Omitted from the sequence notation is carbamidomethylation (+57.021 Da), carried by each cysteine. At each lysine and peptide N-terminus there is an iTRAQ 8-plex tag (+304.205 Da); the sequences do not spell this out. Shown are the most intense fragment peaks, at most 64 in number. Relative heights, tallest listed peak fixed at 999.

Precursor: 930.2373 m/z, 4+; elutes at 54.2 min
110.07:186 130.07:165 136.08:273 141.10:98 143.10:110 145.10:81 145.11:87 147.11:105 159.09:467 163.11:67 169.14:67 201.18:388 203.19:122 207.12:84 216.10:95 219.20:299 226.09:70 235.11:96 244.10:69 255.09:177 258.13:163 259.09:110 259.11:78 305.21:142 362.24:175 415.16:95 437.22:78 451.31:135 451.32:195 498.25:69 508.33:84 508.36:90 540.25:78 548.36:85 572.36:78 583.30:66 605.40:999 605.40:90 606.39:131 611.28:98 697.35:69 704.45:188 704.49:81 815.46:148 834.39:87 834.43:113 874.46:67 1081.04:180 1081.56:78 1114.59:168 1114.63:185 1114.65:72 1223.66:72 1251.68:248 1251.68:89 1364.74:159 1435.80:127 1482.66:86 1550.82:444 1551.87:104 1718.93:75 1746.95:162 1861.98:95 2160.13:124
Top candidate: GPLENLADHLADPVN(deam)NNAWAYATNFVPGK - uncertain; alternatively GPLENLADHLADPVNN(deam)NAWAYATNFVPGK - outside chance; alternatively GPLENLADHLADPVNNN(deam)AWAYATNFVPGK - outside chance; alternatively GPLENLADHLADPVNNNAWAYATNFVPGK picked at isotope +1 - outside chance
Neutral mass: 3716.920 Da
Peak identities (top candidate): y3 at 605.40; immonium W at 159.09; b12 at 1550.82; immonium Y at 136.08; b9 at 1251.68; y1 at 451.32; y4 at 704.45; immonium H at 110.07; b18++ at 1081.04; b8 at 1114.59; b14 at 1746.95; b10 at 1364.74; b5 at 815.46; b11 at 1435.80; internal PVN(deam)NNA at 611.28; internal TN at 216.10; b15 at 1861.98; y2 at 508.33; internal LADH at 437.22; b3 at 572.36; internal EN at 244.10

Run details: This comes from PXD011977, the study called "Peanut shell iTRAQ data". Source species: Arachis hypogaea. Sample conditions: run type: fraction series; material: shell; extract: high-pH reversed-phase peptide fraction; itraq channels: mixed treatment conditions. The protease used was trypsin. Spectra were acquired on TripleTOF 5600.